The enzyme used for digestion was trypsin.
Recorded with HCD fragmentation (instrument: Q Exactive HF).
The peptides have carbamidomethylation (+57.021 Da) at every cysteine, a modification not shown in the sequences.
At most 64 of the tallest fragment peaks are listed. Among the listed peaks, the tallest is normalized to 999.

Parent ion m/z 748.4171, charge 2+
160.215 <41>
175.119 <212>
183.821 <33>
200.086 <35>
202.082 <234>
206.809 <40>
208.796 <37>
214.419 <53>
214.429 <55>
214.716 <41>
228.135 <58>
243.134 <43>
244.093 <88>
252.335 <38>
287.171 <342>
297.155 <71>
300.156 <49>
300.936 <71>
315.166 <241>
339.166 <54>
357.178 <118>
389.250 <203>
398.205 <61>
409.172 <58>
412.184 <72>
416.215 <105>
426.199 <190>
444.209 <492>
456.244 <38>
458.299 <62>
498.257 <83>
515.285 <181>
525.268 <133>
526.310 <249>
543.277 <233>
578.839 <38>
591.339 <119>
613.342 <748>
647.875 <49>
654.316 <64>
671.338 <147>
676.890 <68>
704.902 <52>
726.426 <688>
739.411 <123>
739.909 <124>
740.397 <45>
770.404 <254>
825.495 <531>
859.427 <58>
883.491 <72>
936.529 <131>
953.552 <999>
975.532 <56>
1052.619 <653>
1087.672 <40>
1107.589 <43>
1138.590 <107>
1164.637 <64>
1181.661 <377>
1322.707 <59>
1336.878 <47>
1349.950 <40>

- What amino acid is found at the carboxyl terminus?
  Arginine, R.

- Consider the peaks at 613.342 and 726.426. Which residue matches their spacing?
  Observed difference: 113.084. Matching residue: leucine or isoleucine (L/I). Residue mass: 113.084.

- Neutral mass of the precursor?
  Neutral mass: 1494.820 Da; formula: (m/z − 1.00728) × 2.

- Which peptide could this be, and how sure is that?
  1. SGGLEVQVISHK(+86.04)R	highly likely

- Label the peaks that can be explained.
  175.119 → y1
202.082 → b3
228.135 → internal VQ
243.134 → internal LE
287.171 → a4
297.155 → b4-H2O
300.156 → internal GLE
315.166 → b4
339.166 → internal EVQ-H2O
357.178 → internal EVQ
389.250 → y2
416.215 → a5
426.199 → b5-H2O
444.209 → b5
456.244 → internal EVQV
515.285 → a6
525.268 → b6-H2O
526.310 → y3
543.277 → b6
591.339 → y9(2+)
613.342 → y4
647.875 → y10(2+)
654.316 → b7-NH3
671.338 → b7
704.902 → y12(2+)
726.426 → y5
739.411 → prec-H2O(2+)
739.909 → prec-NH3(2+)
770.404 → b8
825.495 → y6
883.491 → b9
936.529 → y7-NH3
953.552 → y7
1052.619 → y8
1107.589 → b11
1164.637 → y9-NH3
1181.661 → y9

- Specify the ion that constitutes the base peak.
  The m/z 953.552 peak is y7, meaning the last 7 residues (QVISHKR), charge 1+.

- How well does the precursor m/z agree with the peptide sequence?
  Since the calculated m/z is 748.4150, the error works out to +2.8 ppm.

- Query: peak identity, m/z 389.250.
  The ion observed at m/z 389.250 is y2. It represents the last 2 residues (KR), charge 1+.

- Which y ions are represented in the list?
  y1, y2, y3, y4, y5, y6, y7, y8, y9, y10 and y12.